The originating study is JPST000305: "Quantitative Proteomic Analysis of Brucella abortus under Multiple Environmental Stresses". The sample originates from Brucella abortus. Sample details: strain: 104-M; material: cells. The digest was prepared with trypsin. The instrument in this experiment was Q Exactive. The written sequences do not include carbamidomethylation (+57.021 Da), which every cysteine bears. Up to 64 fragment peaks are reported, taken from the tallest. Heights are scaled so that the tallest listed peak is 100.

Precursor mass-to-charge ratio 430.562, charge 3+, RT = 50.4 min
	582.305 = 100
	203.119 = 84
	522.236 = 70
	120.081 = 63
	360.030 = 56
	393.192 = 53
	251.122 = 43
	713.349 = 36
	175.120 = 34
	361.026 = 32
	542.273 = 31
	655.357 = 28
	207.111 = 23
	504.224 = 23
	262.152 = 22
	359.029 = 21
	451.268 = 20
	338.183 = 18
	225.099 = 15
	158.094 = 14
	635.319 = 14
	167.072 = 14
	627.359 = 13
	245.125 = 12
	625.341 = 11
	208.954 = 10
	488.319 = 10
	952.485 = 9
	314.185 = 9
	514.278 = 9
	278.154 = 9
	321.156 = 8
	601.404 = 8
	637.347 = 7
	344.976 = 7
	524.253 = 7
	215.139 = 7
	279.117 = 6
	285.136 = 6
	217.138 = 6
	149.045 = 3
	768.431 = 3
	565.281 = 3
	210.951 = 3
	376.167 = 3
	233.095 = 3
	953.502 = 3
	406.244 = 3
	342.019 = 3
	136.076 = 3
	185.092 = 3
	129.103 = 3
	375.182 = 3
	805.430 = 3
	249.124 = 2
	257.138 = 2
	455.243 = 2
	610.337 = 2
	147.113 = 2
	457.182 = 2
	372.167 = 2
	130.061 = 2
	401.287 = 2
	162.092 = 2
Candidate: ISHFGLLEMSR
Match confidence: 0.99
Not ruled out: none found
PTMs: none; Molecular formula: C57H92N16O16S; Monoisotopic mass: 1288.6598 Da; Source protein: Ribonuclease E (rne, Q57DJ7); Residues: 507-517; Protein's organism: Brucella abortus; Stretches of unproven order: I1-H3
Peak identities: imm(F) = 120.081 | y1-NH3 = 158.094 | y1 = 175.120 | internal-SH = 225.099 | y2-NH3 = 245.125 | internal-HF-CO = 257.138 | y2 = 262.152 | internal-HF = 285.136 | b3 = 338.183 | internal-SHF = 372.167 | y3-H2O = 375.182 | y3-NH3 = 376.167 | y3 = 393.192 | internal-HFGL = 455.243 | y4-H2O = 504.224 | a5 = 514.278 | y4 = 522.236 | b5 = 542.273 | a6 = 627.359 | y5 = 635.319 | b6-H2O = 637.347 | b6 = 655.357 | y7 = 805.430 | y8 = 952.485